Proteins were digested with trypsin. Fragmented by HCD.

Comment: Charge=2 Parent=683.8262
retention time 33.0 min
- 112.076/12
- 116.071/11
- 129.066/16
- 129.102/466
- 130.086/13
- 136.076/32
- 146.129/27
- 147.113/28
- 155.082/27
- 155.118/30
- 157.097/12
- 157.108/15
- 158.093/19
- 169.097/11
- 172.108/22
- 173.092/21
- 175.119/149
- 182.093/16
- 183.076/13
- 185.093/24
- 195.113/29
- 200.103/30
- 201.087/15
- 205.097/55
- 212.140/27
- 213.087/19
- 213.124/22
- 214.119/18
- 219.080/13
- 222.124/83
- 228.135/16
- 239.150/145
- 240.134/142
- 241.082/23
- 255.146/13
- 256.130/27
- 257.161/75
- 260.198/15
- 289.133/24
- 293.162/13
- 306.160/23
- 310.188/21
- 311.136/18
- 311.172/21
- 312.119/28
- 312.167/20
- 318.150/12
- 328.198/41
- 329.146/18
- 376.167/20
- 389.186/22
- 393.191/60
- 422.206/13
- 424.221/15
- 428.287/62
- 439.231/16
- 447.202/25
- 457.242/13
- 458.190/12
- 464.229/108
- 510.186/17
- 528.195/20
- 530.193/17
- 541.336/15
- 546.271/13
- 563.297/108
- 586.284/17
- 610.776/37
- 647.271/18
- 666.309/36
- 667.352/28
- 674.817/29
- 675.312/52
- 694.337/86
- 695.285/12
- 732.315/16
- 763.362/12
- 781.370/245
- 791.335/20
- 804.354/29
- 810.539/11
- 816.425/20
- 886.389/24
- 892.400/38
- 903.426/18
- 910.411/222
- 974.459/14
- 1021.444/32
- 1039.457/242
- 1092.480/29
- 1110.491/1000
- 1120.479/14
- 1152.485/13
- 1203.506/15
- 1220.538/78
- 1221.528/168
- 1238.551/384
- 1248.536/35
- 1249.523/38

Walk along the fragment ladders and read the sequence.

The precursor has m/z 683.8262 and charge 2+, which gives a neutral mass of 1365.638 Da.

y ions, from the C-terminus, starting at water plus a proton (19.018):
y1 175.119: +156.101 = R
y2 306.160: +131.041 = M
y3 393.191: +87.031 = S
y4 464.229: +71.038 = A
y5 563.297: +99.068 = V
y6 694.337: +131.040 = M
y7 781.370: +87.033 = S
y8 910.411: +129.041 = E
y9 1039.457: +129.046 = E
y10 1110.491: +71.034 = A
y11 1238.551: +128.060 = Q
Gap from the last y ion to MH+: 128.09 = K

b ions: N-terminus first, starting mass one proton (1.007):
b2 257.161: +256.154 = possibly K + Q
b3 328.198: +71.037 = A
b4 457.242: +129.044 = E
b5 586.284: +129.042 = E
b7 804.354: +218.070 = possibly A + M(+15.99), or M + S
b8 903.426: +99.072 = V
b9 974.459: +71.033 = A
Between the last b ion and the whole peptide (MH+ - H2O): 374.18 = an unread stretch

Calculated mass 1365.638 Da; matched peptide KQAEESMVASMR.

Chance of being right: 99%
Ions assigned:
175.119,y1
306.160,y2
393.191,y3
464.229,y4
563.297,y5
694.337,y6
781.370,y7
910.411,y8
1039.457,y9
1110.491,y10
1238.551,y11
257.161,b2
328.198,b3
457.242,b4
586.284,b5
804.354,b7
903.426,b8
974.459,b9
157.108,y1-H2O
158.093,y1-NH3
289.133,y2-NH3
376.167,y3-NH3
447.202,y4-NH3
546.271,y5-NH3
763.362,y7-H2O
892.400,y8-H2O
1021.444,y9-H2O
1092.480,y10-H2O
1220.538,y11-H2O
1221.528,y11-NH3
610.776,y11-H2O++
239.150,b2-H2O
240.134,b2-NH3
310.188,b3-H2O
311.172,b3-NH3
439.231,b4-H2O
674.817,prec-H2O++
675.312,prec-NH3++
172.108,int QA-CO
173.092,int AE-CO
183.076,int AE-H2O
200.103,int QA
201.087,int AE
219.080,int SM
311.136,int QAE-H2O
318.150,int SMV
329.146,int QAE
389.186,int SMVA
458.190,int QAEE